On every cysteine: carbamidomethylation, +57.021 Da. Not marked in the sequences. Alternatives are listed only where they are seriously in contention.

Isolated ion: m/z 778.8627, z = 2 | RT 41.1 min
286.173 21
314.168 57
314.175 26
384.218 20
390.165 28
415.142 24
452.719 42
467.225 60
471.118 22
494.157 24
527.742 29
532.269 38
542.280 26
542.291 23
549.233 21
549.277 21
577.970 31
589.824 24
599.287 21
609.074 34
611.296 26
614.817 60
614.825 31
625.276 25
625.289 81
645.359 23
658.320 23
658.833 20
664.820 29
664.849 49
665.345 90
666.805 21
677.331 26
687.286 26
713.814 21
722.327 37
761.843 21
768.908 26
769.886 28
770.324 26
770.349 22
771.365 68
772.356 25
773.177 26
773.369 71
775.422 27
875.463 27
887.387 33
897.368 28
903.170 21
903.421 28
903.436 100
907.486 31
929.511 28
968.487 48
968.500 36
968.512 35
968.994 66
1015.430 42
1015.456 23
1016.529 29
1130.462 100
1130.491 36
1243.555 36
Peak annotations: {"y3 +YER": 467.225, "y5 +GT": 625.289, "y6 +F": 772.356, "y7 +D": 887.387, "y8 +Q": 1015.456, "y9 +D": 1130.462, "y10 +L": 1243.555, "y12^2 +AE": 722.327, "b3 +IAE": 314.168, "b5 +LD": 542.280, "y12-NH3^2": 713.814, "a3": 286.173, "prec-NH3^2": 770.349}
Best hit: IAELDQDFGTYER
Estimated probability: 0.99
Modified residues: none | Precursor error: -3.0 ppm | Matched intensity: 24% | Cleavages seen: 8 of 12 | Source protein: CTP synthase (glutamine hydrolyzing) (NEF87_001357, A0ABY6HQA9) | Protein's organism: Candidatus Lokiarchaeum | Measured neutral mass: 1555.711 Da | Order not shown by the fragments: A2-E3, G9-T10, Y11-R13

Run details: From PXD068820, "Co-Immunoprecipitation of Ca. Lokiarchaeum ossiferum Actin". The sample originates from Candidatus Lokiarchaeum ossiferum. Conditions of this sample: material: formaldehyde-crosslinked cell lysate; treatment: anti-Lokiactin antibody pull-down; extract: immunoprecipitation, on-bead digest. The enzyme used for digestion was trypsin. Acquired on timsTOF HT.